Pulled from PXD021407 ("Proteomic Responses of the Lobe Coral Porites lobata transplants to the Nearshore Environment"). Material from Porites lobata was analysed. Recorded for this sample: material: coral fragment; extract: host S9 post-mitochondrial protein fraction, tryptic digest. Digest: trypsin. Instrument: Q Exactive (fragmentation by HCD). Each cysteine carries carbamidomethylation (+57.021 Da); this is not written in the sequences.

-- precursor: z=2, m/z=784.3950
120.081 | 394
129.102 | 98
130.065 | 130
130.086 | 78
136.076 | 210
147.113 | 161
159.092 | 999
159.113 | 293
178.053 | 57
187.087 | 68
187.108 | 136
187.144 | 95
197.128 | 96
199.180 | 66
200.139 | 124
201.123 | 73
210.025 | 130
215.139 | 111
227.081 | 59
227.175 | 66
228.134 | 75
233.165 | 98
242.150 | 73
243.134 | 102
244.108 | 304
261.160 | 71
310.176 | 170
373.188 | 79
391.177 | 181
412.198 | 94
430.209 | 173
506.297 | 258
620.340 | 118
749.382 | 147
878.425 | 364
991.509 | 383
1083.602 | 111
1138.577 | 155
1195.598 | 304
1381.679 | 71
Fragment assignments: 147.113 -> y1 +K | 310.176 -> y2 +Y | 506.297 -> y4 +PV | 620.340 -> y5 +N | 749.382 -> y6 +E | 878.425 -> y7 +E | 991.509 -> y8 +I | 1138.577 -> y9 +F | 1195.598 -> y10 +G | 1381.679 -> y11 +W | 187.108 -> b2 +SV | 373.188 -> b3 +W | 430.209 -> b4 +G | 129.102 -> y1-H2O | 130.086 -> y1-NH3 | 412.198 -> b4-H2O | 159.113 -> a2 | 197.128 -> PV internal | 215.139 -> IE-CO internal | 233.165 -> FI-CO internal | 243.134 -> IE internal | 244.108 -> WG internal | 261.160 -> FI internal | 391.177 -> WGF internal | 120.081 -> immonium F | 136.076 -> immonium Y | 159.092 -> immonium W
Peptide candidates: {"SVWGFIEENPVYK": 0.99}
Theoretical neutral mass: 1566.7718 Da
Precursor error: +2.3 ppm
Share of listed intensity explained: 83%
Residues the ladder does not order: S1-V2, P10-V11